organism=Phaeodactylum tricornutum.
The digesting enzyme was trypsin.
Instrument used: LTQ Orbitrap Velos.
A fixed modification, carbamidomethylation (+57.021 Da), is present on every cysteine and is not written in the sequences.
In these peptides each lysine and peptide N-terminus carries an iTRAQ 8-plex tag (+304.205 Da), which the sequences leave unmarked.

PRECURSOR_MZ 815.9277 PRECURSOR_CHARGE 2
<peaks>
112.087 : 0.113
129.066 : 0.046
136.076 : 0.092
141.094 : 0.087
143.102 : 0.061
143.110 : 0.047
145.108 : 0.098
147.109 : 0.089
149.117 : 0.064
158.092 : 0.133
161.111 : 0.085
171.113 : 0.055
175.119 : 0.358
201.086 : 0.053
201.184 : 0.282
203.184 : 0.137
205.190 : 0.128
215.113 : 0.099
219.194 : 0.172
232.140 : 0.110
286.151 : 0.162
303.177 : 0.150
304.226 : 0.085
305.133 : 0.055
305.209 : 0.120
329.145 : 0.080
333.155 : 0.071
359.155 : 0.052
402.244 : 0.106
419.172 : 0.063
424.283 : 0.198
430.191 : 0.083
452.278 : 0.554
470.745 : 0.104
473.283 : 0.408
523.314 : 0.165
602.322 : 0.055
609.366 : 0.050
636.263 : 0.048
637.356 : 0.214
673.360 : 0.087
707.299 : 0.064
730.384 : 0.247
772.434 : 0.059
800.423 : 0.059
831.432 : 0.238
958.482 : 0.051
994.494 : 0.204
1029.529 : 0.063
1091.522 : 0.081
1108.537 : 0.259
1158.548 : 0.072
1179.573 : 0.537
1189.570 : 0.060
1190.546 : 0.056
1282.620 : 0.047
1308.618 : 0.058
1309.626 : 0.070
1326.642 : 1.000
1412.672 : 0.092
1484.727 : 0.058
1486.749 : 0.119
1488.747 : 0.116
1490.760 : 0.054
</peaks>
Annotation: imm(R-NH3) (112.087) | internal GA (129.066) | imm(Y) (136.076) | y1-NH3 (158.092) | internal AV (171.113) | y1 (175.119) | internal AQ[Deamidated] (201.086) | y2-NH3 (215.113) | y2 (232.140) | y3-NH3 (286.151) | y3 (303.177) | internal GAQ[Deamidated]A (329.145) | internal TGAQ[Deamidated] (359.155) | y4 (402.244) | a1 (424.283) | b1 (452.278) | y5 (473.283) | b2 (523.314) | y6 (602.322) | a3 (609.366) | b3 (637.356) | y7 (673.360) | y8 (730.384) | b4 (800.423) | y9 (831.432) | b6 (958.482) | y10 (994.494) | b7 (1029.529) | y11-NH3 (1091.522) | y11 (1108.537) | y12 (1179.573)
ID: FANYTGAQ[Deamidated]AVAGR (secure, 99%)
Explained intensity: 57%; Bonds covered: 12 of 12; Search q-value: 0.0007; From protein: 40S ribosomal protein SA (PTTT1_LOCUS25062, A0A8J9T479); Position in protein: 93-105; Organism: Phaeodactylum tricornutum